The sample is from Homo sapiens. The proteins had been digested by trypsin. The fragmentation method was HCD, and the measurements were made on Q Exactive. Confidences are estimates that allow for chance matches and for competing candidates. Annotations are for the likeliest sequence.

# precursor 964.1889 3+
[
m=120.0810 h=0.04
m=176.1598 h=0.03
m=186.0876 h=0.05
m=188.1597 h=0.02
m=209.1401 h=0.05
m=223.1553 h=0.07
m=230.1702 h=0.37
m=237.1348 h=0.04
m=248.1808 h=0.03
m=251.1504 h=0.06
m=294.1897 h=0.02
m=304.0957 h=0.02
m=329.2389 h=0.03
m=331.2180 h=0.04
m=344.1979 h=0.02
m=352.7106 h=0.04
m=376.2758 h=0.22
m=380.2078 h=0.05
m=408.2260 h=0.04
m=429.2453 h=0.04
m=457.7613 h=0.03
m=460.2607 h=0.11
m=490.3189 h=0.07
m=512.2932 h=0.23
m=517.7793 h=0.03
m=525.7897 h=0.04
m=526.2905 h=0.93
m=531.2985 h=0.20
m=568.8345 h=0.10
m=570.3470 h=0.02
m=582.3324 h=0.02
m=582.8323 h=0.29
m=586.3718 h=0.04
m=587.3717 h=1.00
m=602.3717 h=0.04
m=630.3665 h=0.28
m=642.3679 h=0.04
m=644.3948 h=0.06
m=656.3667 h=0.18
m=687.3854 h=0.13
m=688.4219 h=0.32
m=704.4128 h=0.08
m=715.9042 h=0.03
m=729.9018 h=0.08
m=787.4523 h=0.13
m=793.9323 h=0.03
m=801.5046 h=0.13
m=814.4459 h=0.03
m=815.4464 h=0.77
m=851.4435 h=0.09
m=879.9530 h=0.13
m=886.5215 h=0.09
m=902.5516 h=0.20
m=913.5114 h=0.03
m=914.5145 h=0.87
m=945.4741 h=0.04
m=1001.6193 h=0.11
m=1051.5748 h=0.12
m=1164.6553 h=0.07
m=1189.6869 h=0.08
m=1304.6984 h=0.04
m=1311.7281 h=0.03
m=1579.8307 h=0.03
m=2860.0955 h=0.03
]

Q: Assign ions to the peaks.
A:
376.2758,y1
490.3189,y2
587.3717,y3
294.1897,y3(2+)
688.4219,y4
801.5046,y5
902.5516,y6
1001.6193,y7
1189.6869,y9
1304.6984,y10
1579.8307,y12
331.2180,b1
460.2607,b2
531.2985,b3
630.3665,b4
687.3854,b5
815.4464,b6
914.5145,b7
1051.5748,b8
526.2905,b8(2+)
1164.6553,b9
582.8323,b9(2+)
1311.7281,b10
656.3667,b10(2+)
729.9018,b11(2+)
793.9323,b12(2+)
851.4435,b13(2+)
879.9530,b14(2+)
945.4741,b15(2+)
570.3470,y3-NH3
517.7793,b8-NH3(2+)
602.3717,a4
787.4523,a6
886.5215,a7
186.0876,int. GQ
209.1401,int. VH-CO
223.1553,int. HI-CO
237.1348,int. VH
251.1504,int. HI
304.0957,int. DGM
408.2260,int. IFF
120.0810,imm F
230.1702,whole tag

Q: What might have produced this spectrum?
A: [TMT6plex]-TEAVGQVHIFFQDGMVTLTPNK[TMT6plex]
ID confidence: very high

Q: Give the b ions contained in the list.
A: b1, b2, b3, b4, b5, b6, b7, b8, b9, b10, b11, b12, b13, b14 and b15.

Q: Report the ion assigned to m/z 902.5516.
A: At m/z 902.5516 the ion is y6, which denotes the last 6 residues (TLTPNK), charge 1+.